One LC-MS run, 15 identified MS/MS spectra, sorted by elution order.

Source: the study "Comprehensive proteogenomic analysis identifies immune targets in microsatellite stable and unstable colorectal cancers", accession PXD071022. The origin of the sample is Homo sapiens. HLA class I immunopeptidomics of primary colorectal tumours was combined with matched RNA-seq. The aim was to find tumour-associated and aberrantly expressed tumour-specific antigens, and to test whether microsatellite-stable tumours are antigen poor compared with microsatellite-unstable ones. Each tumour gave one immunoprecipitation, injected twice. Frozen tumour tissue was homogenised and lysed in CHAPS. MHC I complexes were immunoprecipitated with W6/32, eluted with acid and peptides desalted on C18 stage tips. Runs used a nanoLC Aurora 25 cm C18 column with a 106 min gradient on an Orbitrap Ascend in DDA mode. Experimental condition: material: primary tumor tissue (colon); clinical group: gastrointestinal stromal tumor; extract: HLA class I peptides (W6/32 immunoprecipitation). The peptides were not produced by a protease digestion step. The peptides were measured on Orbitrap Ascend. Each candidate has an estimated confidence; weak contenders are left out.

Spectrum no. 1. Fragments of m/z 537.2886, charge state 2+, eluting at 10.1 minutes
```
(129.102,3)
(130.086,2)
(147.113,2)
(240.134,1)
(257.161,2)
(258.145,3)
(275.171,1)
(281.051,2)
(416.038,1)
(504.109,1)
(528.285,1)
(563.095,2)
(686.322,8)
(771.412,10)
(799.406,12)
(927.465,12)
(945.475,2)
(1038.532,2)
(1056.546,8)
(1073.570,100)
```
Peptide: ATNRENIQK
Confidence in the match: fairly confident
Not ruled out: none close
Elemental formula: C43H76N16O16
From protein: Rho guanine nucleotide exchange factor 17 (ARHGEF17, Q96PE2)
Labelled peaks: 129.102: y1-H2O; 130.086: y1-NH3; 147.113: y1; 257.161: y2-H2O; 258.145: y2-NH3; 275.171: y2; 528.285: precursor-H2O^2; 686.322: b6; 771.412: a7; 799.406: b7; 927.465: b8; 1073.570: precursor

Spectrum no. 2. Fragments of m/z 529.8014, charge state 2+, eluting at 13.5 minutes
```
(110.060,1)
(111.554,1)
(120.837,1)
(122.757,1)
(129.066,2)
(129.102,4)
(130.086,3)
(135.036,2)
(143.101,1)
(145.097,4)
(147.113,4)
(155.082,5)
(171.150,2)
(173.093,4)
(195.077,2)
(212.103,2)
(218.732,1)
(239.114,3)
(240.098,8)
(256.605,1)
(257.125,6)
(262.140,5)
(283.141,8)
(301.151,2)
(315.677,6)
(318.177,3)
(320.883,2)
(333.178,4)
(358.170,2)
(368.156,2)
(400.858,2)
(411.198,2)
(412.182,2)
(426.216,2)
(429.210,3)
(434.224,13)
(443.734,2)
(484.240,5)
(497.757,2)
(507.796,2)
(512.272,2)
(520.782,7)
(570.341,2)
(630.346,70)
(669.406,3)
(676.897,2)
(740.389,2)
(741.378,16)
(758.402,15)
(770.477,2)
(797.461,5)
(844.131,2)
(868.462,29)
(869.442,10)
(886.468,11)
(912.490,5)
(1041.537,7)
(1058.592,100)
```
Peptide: ATQRIVQDK
Confidence in the match: fairly confident
Not ruled out: none close
Elemental formula: C44H79N15O15
From protein: Transportin-2 (TNPO2, O14787)
Labelled peaks: 129.102: y1-H2O; 130.086: y1-NH3; 145.097: a2; 147.113: y1; 155.082: b2-H2O; 173.093: b2; 262.140: y2; 283.141: b3-H2O; 301.151: b3; 570.341: b5; 669.406: b6; 797.461: b7; 912.490: b8; 1058.592: precursor
Probably mixed in: ATQQPVTADK [z=2] - 333.178: y3; 429.210: b4; 434.224: y4; 630.346: y6; 758.402: y7; 886.468: y8

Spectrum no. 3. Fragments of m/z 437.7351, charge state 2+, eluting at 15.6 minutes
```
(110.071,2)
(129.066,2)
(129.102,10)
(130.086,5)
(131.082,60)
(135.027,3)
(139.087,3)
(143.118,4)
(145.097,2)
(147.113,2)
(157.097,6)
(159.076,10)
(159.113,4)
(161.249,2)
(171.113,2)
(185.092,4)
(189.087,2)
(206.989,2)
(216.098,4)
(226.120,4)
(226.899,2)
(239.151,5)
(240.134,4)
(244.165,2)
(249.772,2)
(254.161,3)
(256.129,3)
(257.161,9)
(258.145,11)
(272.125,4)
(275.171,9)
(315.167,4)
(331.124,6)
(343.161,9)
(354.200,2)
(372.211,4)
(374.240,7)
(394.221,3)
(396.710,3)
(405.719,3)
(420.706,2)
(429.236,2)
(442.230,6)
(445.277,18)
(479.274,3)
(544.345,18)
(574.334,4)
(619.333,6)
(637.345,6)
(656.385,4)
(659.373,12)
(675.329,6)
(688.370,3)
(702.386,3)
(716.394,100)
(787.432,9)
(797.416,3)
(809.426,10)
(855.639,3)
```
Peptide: SAGDVAVQK
Confidence in the match: confident
Not ruled out: none close
Elemental formula: C36H63N11O14
From protein: Polypeptide N-acetylgalactosaminyltransferase 10 (GALNT10, Q86SR1)
Labelled peaks: 129.066: internal AG; 129.102: y1-H2O; 130.086: y1-NH3; 131.082: a2; 143.118: internal VA-CO; 147.113: y1; 159.076: b2; 171.113: internal VA; 216.098: b3; 257.161: y2-H2O; 258.145: y2-NH3; 272.125: internal GDV; 275.171: y2; 331.124: b4; 343.161: internal AGDV; 374.240: y3; 394.221: y8^2; 445.277: y4; 544.345: y5; 659.373: y6; 716.394: y7; 787.432: y8

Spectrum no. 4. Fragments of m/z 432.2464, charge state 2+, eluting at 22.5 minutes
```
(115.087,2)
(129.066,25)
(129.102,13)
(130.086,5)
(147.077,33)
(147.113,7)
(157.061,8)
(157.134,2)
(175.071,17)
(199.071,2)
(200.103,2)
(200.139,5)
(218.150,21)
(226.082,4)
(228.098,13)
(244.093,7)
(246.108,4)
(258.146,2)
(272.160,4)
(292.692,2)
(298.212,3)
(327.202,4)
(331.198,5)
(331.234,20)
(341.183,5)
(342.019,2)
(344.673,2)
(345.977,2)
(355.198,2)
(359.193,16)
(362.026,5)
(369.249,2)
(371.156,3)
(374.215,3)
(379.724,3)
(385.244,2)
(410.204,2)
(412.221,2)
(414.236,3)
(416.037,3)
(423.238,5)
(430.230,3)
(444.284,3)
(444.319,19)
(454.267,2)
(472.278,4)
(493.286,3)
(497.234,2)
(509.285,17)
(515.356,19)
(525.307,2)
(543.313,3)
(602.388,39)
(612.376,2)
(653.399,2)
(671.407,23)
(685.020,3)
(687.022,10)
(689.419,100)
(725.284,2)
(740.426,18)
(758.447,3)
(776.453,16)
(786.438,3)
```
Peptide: SSSSAIIAK
Confidence in the match: confident
Not ruled out: none close
Elemental formula: C36H66N10O14
From protein: LisH domain-containing protein ARMC9 (ARMC9, Q7Z3E5)
Labelled peaks: 129.102: y1-H2O; 130.086: y1-NH3; 147.077: a2; 147.113: y1; 157.061: b2-H2O; 175.071: b2; 200.139: y2-H2O; 218.150: y2; 228.098: internal SSA-H2O; 244.093: b3-H2O; 246.108: internal SSA; 272.160: internal SAI; 292.692: y6-H2O^2; 298.212: internal AII; 331.234: y3; 359.193: internal SSAI; 369.249: internal AIIA; 379.724: y8-H2O^2; 385.244: internal SAII; 423.238: precursor-H2O^2; 444.319: y4; 515.356: y5; 602.388: y6; 671.407: y7-H2O; 689.419: y7; 758.447: y8-H2O; 776.453: y8

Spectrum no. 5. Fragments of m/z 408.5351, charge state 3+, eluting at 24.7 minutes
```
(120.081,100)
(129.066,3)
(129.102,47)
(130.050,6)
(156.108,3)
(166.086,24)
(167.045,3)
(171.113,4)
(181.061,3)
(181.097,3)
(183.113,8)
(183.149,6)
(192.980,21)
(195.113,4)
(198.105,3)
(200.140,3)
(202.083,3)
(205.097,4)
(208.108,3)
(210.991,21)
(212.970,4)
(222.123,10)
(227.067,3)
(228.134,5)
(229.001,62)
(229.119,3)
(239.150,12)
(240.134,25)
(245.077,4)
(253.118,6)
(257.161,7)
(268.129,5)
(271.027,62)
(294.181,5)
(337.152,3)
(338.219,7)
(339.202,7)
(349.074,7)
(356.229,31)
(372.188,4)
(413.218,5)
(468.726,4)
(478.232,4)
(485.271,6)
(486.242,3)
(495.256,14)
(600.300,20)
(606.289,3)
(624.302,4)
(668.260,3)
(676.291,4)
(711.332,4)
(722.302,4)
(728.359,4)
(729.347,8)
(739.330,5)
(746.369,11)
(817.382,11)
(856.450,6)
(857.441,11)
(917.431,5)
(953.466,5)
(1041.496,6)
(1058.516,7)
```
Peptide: KQVEDEKNSF
Confidence in the match: confident
Not ruled out: none close
Elemental formula: C52H82N14O20
From protein: Myosin-9 (MYH9, P35579)
Labelled peaks: 120.081: b2-H2O^2; 166.086: y1; 200.140: internal QV-CO; 202.083: internal NS; 227.067: internal ED-H2O; 228.134: internal QV; 229.119: internal VE; 239.150: b2-H2O; 240.134: b2-NH3; 245.077: internal ED; 253.118: y2; 257.161: b2; 338.219: b3-H2O; 339.202: b3-NH3; 356.229: b3; 372.188: internal EKN; 478.232: y4-NH3; 485.271: b4; 486.242: b8^2; 495.256: y4; 600.300: b5; 606.289: y5-H2O; 624.302: y5; 711.332: b6-H2O; 722.302: y6-NH3; 729.347: b6; 739.330: y6; 857.441: b7; 953.466: b8-H2O; 1041.496: b9-NH3; 1058.516: b9

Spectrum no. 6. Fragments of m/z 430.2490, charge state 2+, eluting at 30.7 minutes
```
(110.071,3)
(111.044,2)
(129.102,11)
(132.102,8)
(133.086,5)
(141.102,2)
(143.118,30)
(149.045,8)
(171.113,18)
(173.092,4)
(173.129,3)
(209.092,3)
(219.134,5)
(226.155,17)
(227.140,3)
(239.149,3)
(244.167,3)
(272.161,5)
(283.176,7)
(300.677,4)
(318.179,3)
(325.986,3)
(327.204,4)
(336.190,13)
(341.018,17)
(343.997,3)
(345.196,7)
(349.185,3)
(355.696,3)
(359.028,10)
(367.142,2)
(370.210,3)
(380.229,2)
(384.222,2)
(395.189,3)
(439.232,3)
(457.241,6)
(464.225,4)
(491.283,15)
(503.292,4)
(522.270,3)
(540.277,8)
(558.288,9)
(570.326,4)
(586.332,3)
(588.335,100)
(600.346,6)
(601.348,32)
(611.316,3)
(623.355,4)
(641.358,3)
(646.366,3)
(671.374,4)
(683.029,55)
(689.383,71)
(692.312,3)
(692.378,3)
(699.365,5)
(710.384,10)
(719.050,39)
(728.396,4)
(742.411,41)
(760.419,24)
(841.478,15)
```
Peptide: VATPKGSSL
Confidence in the match: confident
Not ruled out: none close
Elemental formula: C37H66N10O13
From protein: Glutamate receptor 4 (GRIA4, P48058)
Labelled peaks: 132.102: y1; 143.118: a2; 171.113: b2; 173.092: internal AT; 219.134: y2; 226.155: internal PK; 244.167: a3; 272.161: b3; 283.176: internal PKG; 327.204: internal TPK; 336.190: y7-H2O^2; 345.196: y7^2; 355.696: b8-H2O^2; 370.210: internal PKGS; 384.222: internal TPKG; 457.241: internal PKGSS; 491.283: y5; 570.326: y6-H2O; 588.335: y6; 623.355: b7-H2O; 641.358: b7; 671.374: y7-H2O; 689.383: y7; 710.384: b8-H2O; 728.396: b8; 742.411: y8-H2O; 760.419: y8

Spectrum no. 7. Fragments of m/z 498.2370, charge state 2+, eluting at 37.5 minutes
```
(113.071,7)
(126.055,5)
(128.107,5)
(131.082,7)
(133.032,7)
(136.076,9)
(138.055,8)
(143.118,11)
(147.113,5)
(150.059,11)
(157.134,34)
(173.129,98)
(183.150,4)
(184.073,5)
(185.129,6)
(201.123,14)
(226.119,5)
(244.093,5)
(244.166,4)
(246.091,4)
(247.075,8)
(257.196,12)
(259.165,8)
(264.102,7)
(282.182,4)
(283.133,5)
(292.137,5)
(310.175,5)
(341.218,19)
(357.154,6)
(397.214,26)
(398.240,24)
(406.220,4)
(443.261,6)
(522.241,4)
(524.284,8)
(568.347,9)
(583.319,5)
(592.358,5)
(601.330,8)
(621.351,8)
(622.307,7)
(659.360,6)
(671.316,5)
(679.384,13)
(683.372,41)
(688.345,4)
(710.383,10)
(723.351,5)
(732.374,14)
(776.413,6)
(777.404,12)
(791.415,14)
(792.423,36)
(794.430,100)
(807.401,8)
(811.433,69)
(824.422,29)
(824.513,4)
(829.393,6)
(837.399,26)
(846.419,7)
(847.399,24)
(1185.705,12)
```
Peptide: GTNTKVMNM
Confidence in the match: fairly confident
Not ruled out: none close
Elemental formula: C39H70N12O14S2
From protein: Signal transducer and activator of transcription 3 (STAT3, P40763)
Labelled peaks: 131.082: a2; 150.059: y1; 246.091: y2-H2O; 247.075: y2-NH3; 264.102: y2; 583.319: b6-H2O; 601.330: b6; 622.307: y5; 723.351: y6; 732.374: b7; 829.393: b8-NH3; 837.399: y7; 846.419: b8

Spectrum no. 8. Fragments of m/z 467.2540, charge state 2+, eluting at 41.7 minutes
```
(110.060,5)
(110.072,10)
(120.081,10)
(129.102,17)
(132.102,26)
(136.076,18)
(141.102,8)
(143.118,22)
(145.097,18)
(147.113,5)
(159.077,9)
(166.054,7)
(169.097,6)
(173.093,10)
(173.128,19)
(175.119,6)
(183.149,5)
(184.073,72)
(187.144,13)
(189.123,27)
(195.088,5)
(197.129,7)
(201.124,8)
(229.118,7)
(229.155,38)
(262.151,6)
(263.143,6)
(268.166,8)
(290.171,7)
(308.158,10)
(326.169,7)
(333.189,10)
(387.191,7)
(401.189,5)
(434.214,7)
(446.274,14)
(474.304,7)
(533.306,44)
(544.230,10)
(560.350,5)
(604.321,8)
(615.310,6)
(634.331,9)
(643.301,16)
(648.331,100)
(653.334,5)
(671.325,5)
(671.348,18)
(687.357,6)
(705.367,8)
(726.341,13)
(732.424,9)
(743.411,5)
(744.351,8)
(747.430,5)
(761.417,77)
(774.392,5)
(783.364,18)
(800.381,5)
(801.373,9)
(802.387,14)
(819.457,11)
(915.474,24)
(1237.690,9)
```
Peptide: ATIDSLASR
Confidence in the match: confident
Not ruled out: none close
Elemental formula: C38H68N12O15
From protein: Mediator of RNA polymerase II transcription subunit 17 (MED17, Q9NVC6)
Labelled peaks: 145.097: a2; 173.093: b2; 175.119: y1; 262.151: y2; 268.166: b3-H2O; 333.189: y3; 387.191: internal DSLA; 446.274: y4; 533.306: y5; 648.331: y6; 743.411: y7-H2O; 761.417: y7

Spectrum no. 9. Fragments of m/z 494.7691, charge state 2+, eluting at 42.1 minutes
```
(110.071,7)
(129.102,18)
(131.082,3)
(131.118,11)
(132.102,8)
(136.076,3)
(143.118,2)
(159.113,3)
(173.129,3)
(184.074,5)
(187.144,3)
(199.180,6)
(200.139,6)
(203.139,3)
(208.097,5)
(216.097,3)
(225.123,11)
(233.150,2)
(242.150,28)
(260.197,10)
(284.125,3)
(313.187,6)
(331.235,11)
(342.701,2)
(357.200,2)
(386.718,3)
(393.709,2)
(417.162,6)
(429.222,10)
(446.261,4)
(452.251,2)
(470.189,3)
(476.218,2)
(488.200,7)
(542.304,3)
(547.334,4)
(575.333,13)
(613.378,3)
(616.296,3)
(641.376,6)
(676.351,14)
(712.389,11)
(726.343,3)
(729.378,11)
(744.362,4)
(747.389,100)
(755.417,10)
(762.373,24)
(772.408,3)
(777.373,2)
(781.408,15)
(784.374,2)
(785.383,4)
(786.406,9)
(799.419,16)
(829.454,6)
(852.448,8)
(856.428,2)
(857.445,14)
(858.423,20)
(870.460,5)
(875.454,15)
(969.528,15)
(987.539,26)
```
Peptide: LQATEDAKL
Confidence in the match: confident
Not ruled out: none close
Elemental formula: C42H73N11O16
Labelled peaks: 132.102: y1; 200.139: internal AK; 225.123: b2-NH3; 242.150: b2; 260.197: y2; 313.187: b3; 331.235: y3; 417.162: internal ATED; 429.222: b8^2; 446.261: y4; 676.351: y6; 729.378: y7-H2O; 747.389: y7; 857.445: b8; 858.423: y8-NH3; 875.454: y8

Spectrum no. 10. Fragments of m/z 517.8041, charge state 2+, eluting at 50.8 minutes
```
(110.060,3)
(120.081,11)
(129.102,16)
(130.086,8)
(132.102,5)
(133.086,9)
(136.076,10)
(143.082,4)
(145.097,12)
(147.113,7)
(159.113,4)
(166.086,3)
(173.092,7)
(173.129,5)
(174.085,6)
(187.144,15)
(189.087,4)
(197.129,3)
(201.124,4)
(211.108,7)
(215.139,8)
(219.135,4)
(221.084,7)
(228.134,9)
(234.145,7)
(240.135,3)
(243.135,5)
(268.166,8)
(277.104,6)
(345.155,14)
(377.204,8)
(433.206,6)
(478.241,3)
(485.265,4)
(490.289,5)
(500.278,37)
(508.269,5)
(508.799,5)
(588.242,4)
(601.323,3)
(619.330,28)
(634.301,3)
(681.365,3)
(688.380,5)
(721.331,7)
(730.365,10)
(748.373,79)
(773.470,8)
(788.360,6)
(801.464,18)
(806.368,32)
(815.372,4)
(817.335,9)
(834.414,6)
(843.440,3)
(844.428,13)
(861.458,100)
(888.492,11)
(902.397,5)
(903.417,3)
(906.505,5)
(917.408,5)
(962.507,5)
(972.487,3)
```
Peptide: SSFRPLLSK
Confidence in the match: fairly confident
Not ruled out: none close
Elemental formula: C47H79N13O13
From protein: Protein GREB1 (GREB1, Q4ZG55)
Labelled peaks: 120.081: F immonium; 129.102: y1-H2O; 130.086: y1-NH3; 147.113: y1; 234.145: y2; 478.241: b4; 508.799: precursor-H2O^2; 688.380: b6; 773.470: a7; 801.464: b7; 888.492: b8
Probably mixed in: ATIEELTEK [z=2] - 173.092: b2; 377.204: y3; 490.289: y4; 619.330: y5; 748.373: y6; 861.458: y7; 962.507: y8

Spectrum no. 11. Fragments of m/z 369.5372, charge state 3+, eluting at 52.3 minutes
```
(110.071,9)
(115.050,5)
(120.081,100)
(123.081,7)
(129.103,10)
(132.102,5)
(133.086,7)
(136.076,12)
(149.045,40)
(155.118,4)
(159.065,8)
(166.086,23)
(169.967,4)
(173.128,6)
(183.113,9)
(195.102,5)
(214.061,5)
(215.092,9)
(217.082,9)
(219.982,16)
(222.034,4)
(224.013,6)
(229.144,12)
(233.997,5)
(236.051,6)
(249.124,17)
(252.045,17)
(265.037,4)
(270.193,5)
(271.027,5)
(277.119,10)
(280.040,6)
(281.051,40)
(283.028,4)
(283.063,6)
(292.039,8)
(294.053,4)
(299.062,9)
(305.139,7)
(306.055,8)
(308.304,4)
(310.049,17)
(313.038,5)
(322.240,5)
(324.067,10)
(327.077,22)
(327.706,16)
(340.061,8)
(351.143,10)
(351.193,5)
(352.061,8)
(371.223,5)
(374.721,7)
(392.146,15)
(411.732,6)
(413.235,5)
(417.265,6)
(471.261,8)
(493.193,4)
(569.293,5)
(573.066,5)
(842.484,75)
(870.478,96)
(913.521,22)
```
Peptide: RLLRDSEAF
Confidence in the match: confident
Not ruled out: none close
Elemental formula: C48H79N15O15
Labelled peaks: 120.081: F immonium; 166.086: y1; 270.193: b2; 327.706: b5^2; 371.223: b6^2; 471.261: b8^2; 842.484: a7; 870.478: b7

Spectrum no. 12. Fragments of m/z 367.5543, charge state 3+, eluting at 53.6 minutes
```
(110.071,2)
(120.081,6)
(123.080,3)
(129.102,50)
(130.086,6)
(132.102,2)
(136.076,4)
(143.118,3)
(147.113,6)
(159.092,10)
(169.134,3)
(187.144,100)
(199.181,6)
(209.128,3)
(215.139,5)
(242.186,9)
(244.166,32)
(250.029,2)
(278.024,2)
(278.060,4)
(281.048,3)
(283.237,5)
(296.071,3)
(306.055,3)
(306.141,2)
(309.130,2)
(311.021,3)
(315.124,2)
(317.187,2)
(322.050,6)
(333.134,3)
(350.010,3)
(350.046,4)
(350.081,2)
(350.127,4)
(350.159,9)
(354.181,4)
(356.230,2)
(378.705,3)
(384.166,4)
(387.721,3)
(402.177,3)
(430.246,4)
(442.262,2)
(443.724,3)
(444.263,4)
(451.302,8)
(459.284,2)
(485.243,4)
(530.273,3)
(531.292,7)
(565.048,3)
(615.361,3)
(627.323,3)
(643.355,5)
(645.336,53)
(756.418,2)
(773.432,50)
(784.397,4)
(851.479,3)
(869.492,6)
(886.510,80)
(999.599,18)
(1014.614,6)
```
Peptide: TILKNTWPK
Confidence in the match: confident
Not ruled out: none close
Elemental formula: C52H85N13O13
From protein: E3 ubiquitin-protein ligase TTC3 (TTC3, P53804)
Labelled peaks: 129.102: y1-H2O; 130.086: y1-NH3; 147.113: y1; 159.092: W immonium; 187.144: a2; 215.139: b2; 242.186: internal LK; 244.166: y2; 356.230: internal LKN; 378.705: y6-NH3^2; 384.166: internal NTW-H2O; 402.177: internal NTW; 430.246: y3; 530.273: internal KNTW; 531.292: y4; 627.323: y5-H2O; 645.336: y5; 773.432: y6; 869.492: y7-NH3; 886.510: y7; 999.599: y8

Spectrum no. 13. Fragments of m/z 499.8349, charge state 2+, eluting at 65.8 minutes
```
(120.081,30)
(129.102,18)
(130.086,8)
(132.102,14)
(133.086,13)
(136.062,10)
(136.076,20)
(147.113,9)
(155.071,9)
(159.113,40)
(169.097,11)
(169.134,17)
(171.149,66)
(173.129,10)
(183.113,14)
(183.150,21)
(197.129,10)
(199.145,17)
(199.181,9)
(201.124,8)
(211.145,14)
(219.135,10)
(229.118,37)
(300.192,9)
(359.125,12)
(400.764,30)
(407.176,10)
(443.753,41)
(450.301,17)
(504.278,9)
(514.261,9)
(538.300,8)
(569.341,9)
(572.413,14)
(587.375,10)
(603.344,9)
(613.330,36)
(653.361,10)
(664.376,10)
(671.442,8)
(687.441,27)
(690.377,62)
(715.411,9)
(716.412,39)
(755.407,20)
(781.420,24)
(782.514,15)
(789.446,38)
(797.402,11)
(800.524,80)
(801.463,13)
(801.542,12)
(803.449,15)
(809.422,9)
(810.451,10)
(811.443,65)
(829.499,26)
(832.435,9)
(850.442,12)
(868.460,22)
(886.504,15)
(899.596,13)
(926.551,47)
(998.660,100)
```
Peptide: VVLDKLLAK
Confidence in the match: confident
Not ruled out: none close
Elemental formula: C47H87N11O12
From protein: SWI/SNF-related matrix-associated actin-dependent regulator of chromatin subfamily A member 1 (SMARCA1, P28370)
Labelled peaks: 129.102: y1-H2O; 130.086: y1-NH3; 147.113: y1; 171.149: a2; 199.145: b2; 201.124: y2-NH3; 400.764: y7^2; 450.301: y8^2; 572.413: y5; 687.441: y6; 782.514: y7-H2O; 800.524: y7; 899.596: y8; 998.660: precursor

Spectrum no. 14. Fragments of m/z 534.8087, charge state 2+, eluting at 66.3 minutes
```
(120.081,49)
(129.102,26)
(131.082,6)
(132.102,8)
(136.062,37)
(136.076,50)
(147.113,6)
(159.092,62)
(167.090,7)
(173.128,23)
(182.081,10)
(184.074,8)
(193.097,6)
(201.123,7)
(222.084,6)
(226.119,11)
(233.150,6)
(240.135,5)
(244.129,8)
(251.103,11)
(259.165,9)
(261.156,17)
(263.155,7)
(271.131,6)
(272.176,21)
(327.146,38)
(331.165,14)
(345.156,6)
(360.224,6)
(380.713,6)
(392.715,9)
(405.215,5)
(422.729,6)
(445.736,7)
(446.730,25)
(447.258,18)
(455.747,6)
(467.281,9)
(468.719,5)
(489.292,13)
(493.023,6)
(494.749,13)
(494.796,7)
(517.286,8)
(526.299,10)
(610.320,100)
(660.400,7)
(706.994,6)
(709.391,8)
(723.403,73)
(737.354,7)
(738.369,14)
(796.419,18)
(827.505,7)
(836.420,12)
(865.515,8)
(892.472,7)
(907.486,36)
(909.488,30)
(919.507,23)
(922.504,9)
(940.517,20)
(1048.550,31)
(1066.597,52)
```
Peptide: IFSVYVVNK
Confidence in the match: fairly confident
Not ruled out: none close
Elemental formula: C52H81N11O13
From protein: Trafficking protein particle complex subunit 4 (TRAPPC4, Q9Y296)
Labelled peaks: 120.081: F immonium; 129.102: y1-H2O; 136.076: Y immonium; 147.113: y1; 244.129: y2-NH3; 261.156: b2; 360.224: y3; 447.258: b4; 526.299: precursor-NH3^2; 610.320: b5; 709.391: b6; 922.504: b8

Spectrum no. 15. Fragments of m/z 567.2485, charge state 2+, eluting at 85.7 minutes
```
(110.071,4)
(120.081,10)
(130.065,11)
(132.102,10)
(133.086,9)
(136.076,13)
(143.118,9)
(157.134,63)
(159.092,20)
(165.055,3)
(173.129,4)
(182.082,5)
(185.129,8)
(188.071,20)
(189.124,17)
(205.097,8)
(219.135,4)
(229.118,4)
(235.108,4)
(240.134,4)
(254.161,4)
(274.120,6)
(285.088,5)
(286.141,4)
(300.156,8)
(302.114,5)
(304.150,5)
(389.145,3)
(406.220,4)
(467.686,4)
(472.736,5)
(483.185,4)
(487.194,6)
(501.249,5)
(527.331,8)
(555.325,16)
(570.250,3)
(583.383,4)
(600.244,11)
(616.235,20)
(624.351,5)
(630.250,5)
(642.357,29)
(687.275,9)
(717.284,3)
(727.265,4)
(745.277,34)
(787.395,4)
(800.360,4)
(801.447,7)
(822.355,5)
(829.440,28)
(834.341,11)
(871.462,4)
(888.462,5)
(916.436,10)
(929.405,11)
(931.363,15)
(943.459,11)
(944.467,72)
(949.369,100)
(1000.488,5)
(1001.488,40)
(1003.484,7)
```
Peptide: AIDFSHEEW
Confidence in the match: confident
Not ruled out: none close
Elemental formula: C52H68N12O17
From protein: Zinc finger protein 302 (ZNF302, Q9NR11)
Labelled peaks: 110.071: H immonium; 120.081: F immonium; 157.134: a2; 159.092: W immonium; 185.129: b2; 205.097: y1; 300.156: b3; 483.185: internal SHEE; 487.194: internal DFSH; 600.244: y4; 687.275: y5; 800.360: b7; 834.341: y6; 929.405: b8; 931.363: y7-H2O; 949.369: y7
Probably mixed in: RPTSISWDGL [z=2] - 132.102: y1; 189.124: y2; 254.161: b2; 304.150: y3; 555.325: b5; 642.357: b6; 943.459: b8; 1000.488: b9